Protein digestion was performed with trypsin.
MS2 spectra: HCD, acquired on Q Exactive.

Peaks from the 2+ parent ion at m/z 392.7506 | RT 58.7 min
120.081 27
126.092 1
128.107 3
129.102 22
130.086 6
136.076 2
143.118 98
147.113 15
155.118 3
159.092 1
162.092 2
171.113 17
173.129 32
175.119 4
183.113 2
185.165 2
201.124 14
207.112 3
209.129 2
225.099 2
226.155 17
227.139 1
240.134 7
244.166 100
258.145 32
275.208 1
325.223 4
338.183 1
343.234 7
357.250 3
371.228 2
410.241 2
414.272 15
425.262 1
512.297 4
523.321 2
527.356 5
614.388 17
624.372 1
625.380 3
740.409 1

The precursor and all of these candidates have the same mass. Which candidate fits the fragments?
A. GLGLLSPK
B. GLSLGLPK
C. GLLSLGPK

B - GLSLGLPK. b and y ion matches: 4 for A, 9 for B and 6 for C.

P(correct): 0.99
Ion assignments:
129.102: y_1-18
130.086: y_1-17
143.118: a_2
147.113: y_1
171.113: b_2
226.155: y_2-18
227.139: y_2-17
240.134: b_3-18
244.166: y_2
258.145: b_3
343.234: a_4
357.250: y_3
371.228: b_4
410.241: b_5-18
414.272: y_4
523.321: b_6-18
527.356: y_5
614.388: y_6
Further peaks fit a co-eluting peptide: TVFSDISHLR [z=3] - y_1 175.119, b_2 201.124, y_3 425.262, y_4 512.297, y_5 625.380, y_6 740.409